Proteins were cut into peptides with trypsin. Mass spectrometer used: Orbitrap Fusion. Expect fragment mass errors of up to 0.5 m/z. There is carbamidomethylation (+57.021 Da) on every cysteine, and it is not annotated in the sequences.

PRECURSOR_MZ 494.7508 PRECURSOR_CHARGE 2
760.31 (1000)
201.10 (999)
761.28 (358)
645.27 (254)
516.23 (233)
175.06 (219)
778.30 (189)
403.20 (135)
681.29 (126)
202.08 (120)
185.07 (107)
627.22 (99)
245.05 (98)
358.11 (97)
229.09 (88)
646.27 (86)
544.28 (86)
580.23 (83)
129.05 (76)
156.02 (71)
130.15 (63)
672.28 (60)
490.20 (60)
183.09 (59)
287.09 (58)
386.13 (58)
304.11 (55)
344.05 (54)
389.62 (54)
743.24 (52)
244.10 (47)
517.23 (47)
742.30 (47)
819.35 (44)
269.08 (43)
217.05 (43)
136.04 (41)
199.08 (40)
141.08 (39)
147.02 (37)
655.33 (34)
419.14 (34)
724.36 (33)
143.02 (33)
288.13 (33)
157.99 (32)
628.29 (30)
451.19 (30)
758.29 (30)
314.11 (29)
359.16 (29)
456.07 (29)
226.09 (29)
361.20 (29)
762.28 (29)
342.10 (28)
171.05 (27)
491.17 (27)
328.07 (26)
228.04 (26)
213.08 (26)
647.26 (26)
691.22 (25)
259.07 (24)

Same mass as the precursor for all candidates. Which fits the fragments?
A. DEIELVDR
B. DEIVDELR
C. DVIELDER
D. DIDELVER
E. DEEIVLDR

It is D, DIDELVER. How many b and y ions does each candidate match? 4 for A, 4 for B, 4 for C, 9 for D and 3 for E.

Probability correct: 0.99
Peak labels:
175.06 → y1
304.11 → y2
403.20 → y3
516.23 → y4
645.27 → y5
760.31 → y6
229.09 → b2
344.05 → b3
157.99 → y1-NH3
287.09 → y2-NH3
386.13 → y3-NH3
627.22 → y5-H2O
742.30 → y6-H2O
201.10 → a2
517.23 → y4 iso1
646.27 → y5 iso1
761.28 → y6 iso1